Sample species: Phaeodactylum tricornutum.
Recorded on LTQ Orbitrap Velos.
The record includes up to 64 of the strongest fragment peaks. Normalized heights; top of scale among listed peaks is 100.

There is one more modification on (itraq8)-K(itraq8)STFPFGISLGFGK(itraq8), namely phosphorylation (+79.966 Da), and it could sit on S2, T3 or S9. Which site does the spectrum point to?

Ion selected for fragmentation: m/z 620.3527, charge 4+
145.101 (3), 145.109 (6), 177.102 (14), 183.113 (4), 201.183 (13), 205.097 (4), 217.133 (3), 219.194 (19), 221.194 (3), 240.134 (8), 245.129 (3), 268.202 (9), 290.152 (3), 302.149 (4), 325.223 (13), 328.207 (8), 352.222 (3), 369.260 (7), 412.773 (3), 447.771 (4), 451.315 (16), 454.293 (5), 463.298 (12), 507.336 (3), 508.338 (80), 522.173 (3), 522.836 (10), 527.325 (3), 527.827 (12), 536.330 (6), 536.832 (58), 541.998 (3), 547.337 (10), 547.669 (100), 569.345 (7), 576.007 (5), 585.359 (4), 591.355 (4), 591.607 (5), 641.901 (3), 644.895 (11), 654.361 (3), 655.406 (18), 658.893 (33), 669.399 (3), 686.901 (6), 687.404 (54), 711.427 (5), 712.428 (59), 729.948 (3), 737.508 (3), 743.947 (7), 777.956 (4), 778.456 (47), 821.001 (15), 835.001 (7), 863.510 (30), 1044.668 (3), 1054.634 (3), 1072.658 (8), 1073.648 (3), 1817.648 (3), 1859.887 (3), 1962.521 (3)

Position of the modification: S9. Written out: (itraq8)-K(itraq8)STFPFGIS(ph)LGFGK(itraq8). With the modification on S9 there is a fit to b4++ at 536.832, b6++ at 658.893 and b7++ at 687.404; with it on T3 there is not. S9, not S2, is consistent with b4++ at 536.832, b6++ at 658.893 and b7++ at 687.404.

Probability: 99%
Marked peaks: y2 (508.338), y4 (712.428), b4++ (536.832), b7++ (687.404), b9-H3PO4++ (778.456), b6++ (658.893), b11-H3PO4++ (863.510), y3 (655.406), y1 (451.315), int(FG-CO) (177.102), b3++ (463.298), b4-H2O++ (527.827), b4 (1072.658), y3++ (328.207), b10-H3PO4++ (835.001), b8++ (743.947), b1++ (369.260), b3-H2O++ (454.293), b5++ (585.359), int(PFG) (302.149), int(FG) (205.097), y6-H3PO4++ (447.771), b1 (737.508), b4 isotope (1073.648), int(FP-CO) (217.133), a4 (1044.668), int(FP) (245.129), b2++ (412.773)